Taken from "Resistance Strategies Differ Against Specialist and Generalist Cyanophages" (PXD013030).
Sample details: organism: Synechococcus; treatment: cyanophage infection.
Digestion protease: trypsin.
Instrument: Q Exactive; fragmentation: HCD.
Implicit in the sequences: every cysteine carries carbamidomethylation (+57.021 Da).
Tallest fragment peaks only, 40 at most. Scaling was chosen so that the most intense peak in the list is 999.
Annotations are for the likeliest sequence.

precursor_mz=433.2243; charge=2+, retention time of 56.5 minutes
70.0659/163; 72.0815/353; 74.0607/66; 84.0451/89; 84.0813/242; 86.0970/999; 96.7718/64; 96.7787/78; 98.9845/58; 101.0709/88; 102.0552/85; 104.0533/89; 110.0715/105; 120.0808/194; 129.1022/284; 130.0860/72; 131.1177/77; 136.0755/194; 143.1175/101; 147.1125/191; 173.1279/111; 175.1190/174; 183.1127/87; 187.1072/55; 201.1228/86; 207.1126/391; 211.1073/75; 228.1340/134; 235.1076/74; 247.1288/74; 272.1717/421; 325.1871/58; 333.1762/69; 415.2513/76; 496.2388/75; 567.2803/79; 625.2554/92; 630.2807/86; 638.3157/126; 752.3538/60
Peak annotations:
147.11	y1
333.18	y3
496.24	y4
567.28	y5
638.32	y6
752.35	y7
228.13	b2
129.10	y1-H2O
130.09	y1-NH3
211.11	b2-NH3
84.08	imm(K-NH3)
86.10	imm(L/I)
136.08	imm(Y)
Assignment: LNAAYADK - 99%
Modified residues: none
Matched intensity: 43%
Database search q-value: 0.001
Neutral mass: 864.434 Da
Cleavage: one end was not made by the enzyme
Residues whose order the peaks leave open: A6-D7